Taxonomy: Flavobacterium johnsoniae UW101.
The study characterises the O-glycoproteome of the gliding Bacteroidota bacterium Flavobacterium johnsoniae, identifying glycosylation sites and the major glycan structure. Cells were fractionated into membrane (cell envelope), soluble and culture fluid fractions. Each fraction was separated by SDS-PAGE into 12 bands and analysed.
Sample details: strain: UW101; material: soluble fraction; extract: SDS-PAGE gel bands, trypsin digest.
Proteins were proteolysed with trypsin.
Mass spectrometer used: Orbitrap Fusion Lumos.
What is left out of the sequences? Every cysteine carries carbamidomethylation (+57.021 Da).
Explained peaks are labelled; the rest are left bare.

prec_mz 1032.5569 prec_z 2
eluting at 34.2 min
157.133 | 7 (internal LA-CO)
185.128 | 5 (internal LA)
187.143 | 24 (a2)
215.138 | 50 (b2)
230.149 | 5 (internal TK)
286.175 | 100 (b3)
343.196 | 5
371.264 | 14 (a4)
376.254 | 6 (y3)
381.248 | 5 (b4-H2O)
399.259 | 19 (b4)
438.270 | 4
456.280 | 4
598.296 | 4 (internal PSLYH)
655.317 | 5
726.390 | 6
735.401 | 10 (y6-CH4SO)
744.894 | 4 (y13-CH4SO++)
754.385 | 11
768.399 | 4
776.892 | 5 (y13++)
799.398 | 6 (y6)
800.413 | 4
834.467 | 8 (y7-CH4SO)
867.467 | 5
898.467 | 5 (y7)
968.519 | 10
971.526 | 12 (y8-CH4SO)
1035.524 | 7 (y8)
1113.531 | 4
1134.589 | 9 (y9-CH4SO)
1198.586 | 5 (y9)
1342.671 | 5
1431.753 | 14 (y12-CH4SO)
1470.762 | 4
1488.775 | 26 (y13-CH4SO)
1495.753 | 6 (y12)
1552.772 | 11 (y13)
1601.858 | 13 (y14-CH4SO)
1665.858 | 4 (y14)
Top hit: TLAIIGPSLYHVM(+15.99)FETKK
Posterior probability: 99%
Competing matches: none close
Molecular formula: C96H154N22O26S
Calculated monoisotopic mass: 2063.1125 Da
Precursor mass error: -6.4 ppm
Bond coverage: 10 of 17
Organism: Flavobacterium johnsoniae
Measured neutral mass: 2063.099 Da